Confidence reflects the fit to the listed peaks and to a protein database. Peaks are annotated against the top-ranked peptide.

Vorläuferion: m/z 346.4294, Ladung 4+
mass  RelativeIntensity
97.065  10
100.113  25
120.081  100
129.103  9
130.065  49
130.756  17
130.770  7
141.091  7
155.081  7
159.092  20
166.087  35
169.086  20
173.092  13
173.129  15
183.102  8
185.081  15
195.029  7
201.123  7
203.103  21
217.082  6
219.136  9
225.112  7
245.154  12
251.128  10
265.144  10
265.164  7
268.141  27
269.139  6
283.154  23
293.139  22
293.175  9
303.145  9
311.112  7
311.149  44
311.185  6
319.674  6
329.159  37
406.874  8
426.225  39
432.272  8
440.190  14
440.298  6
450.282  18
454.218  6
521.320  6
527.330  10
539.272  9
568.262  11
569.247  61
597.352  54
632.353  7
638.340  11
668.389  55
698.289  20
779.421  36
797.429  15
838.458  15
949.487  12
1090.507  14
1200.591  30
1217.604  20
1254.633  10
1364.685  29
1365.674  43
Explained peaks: {"120.08": "immonium F", "159.09": "immonium W", "166.09": "y1", "268.14": "b2-NH3", "432.27": "y3-H2O", "450.28": "y3", "454.22": "b3-NH3", "568.26": "b4-H2O", "569.25": "b4-NH3", "597.35": "y4", "668.39": "y5", "698.29": "b5-NH3", "779.42": "y6-H2O", "797.43": "y6", "1200.59": "b9-NH3", "1217.60": "b9", "1254.63": "y9"}
Suggested sequence: QRWDEAFRKF
How sure: secure
Alternative assignments: none
Modified residues: none; Chemical formula: C64H91N19O16; Theoretical neutral mass: 1381.6891 Da; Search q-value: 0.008; Protein's organism: Homo sapiens; Residues whose order the peaks leave open: R2-D4, R8-K9

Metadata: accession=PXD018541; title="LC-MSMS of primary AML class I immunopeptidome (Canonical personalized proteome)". The sample was obtained from Homo sapiens. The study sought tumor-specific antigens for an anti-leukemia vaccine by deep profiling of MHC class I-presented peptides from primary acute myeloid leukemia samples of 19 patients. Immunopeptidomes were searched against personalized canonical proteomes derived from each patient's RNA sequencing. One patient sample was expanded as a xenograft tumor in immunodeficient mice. No protease was added before measurement. Instrument used: Q Exactive HF.